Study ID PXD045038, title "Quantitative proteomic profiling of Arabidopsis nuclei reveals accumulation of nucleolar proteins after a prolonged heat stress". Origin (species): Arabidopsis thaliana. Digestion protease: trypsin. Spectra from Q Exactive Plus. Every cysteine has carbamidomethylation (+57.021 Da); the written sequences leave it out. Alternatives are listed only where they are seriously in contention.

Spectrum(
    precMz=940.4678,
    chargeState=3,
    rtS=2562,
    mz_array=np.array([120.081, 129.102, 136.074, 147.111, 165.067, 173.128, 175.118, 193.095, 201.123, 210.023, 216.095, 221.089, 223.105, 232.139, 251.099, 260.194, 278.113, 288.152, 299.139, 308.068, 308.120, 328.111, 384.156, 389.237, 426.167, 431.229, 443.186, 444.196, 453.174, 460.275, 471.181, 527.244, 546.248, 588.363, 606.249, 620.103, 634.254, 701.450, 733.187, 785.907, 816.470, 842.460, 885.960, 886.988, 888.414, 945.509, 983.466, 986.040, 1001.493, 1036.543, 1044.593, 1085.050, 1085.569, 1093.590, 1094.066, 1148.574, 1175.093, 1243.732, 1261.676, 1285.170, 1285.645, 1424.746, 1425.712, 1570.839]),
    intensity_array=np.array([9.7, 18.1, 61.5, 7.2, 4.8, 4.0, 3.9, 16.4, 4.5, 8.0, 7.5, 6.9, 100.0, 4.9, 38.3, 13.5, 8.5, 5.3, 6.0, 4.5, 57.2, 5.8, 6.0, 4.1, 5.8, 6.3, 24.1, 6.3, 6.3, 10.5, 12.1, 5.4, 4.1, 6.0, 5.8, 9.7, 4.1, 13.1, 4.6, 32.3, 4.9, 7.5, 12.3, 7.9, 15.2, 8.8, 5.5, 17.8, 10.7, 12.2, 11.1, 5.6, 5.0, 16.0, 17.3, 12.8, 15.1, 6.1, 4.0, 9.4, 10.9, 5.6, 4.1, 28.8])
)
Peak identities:
y1 147.111
y2 260.194
y3 389.237
y4 460.275
y5 588.363
y6 701.450
y7 816.470
y8 945.509
y9 1044.593
y11 1243.732
y14 1570.839
y14++ 785.907
y15++ 842.460
y16++ 885.960
y18++ 986.040
y19++ 1036.543
y20++ 1093.590
y21++ 1175.093
y23++ 1285.170
b2 251.099
b3 308.120
b4 471.181
b5 634.254
b16++ 888.414
y1-H2O 129.102
y20-NH3++ 1085.050
b4-H2O 453.174
a2 223.105
a4 443.186
a5 606.249
int(SL-CO) 173.128
int(YG-CO) 193.095
int(SL) 201.123
int(NT) 216.095
int(YG) 221.089
int(YN) 278.113
int(SLS) 288.152
int(PDD) 328.111
int(PDDAK) 527.244
immonium Y 136.074
Peptide: SYGYYNTSLSLPDDAKVEDIKAELK
Match confidence: near certain
Formula: C126H195N29O44
Calculated mass: 2818.3913 Da
Mass error: -3.4 ppm
Matched intensity: 79%
Bonds covered: 19 of 24
Measured neutral mass: 2818.382 Da